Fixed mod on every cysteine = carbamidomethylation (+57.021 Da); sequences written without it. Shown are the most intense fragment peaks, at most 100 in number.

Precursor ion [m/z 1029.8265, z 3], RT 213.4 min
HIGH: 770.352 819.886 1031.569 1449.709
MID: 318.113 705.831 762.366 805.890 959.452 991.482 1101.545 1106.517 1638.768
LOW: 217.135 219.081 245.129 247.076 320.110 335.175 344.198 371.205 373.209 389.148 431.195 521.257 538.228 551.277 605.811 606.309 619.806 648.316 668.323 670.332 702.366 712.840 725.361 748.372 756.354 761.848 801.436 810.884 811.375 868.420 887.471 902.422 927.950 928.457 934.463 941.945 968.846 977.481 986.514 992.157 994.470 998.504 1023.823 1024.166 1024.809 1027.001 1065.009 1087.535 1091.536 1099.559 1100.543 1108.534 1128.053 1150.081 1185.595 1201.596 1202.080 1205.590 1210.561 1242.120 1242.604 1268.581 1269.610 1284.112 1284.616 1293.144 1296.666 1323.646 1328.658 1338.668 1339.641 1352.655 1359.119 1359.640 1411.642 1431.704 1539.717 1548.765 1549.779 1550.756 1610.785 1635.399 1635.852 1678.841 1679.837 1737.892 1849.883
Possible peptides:
1. DVRPPHVNADHGDEVPFVFGSFFWGMK	almost certain, 99%
Modified residues: none
Chemical formula: C144H199N37O38S
Monoisotopic mass: 3086.4497 Da
Precursor error: +2.6 ppm
Explained intensity: 64%
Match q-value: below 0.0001
From protein: Carboxylic ester hydrolase (Ces2g, E9PV38)
Taxon: Mus musculus
Annotation: int. PF-CO 217.135 | int. PF 245.129 | y3 335.175 | int. VPF 344.198 | b3 371.205 | y4 521.257 | b10++ 551.277 | b11++ 619.806 | b12++ 648.316 | y5 668.323 | b6 702.366 | b13++ 705.831 | y12++ 725.361 | b14-NH3++ 761.848 | b14++ 770.352 | b7 801.436 | b15-H2O++ 810.884 | b15-NH3++ 811.375 | b15++ 819.886 | b16++ 868.420 | y7 902.422 | b17++ 941.945 | y8 959.452 | b9 986.514 | b18++ 991.482 | precursor-H2O+++ 1023.823 | precursor-H2O+++ 13C 1024.166 | b19++ 1065.009 | b10 1101.545 | y9 1106.517 | b21-H2O++ 1128.053 | b22-NH3++ 1202.080 | y10 1205.590 | b22++ 1210.561 | b23++ 1284.112 | b23++ 13C 1284.616 | y11 1352.655 | y24++ 1359.119 | y12-H2O 1431.704 | y12 1449.709 | b14 1539.717 | y13 1548.765 | y13 13C 1549.779 | b15 1638.768 | y16 1849.883

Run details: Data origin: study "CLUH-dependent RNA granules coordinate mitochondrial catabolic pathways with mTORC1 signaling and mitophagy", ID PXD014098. The sample material stems from Mus musculus. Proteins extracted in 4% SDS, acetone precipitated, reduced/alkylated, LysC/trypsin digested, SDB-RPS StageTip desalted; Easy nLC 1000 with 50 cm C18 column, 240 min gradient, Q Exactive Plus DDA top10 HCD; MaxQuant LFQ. Conditions of this sample: material: primary hepatocytes; genotype: liver-specific Cluh knockout. The proteins had been digested by trypsin. How were the ions fragmented? By HCD.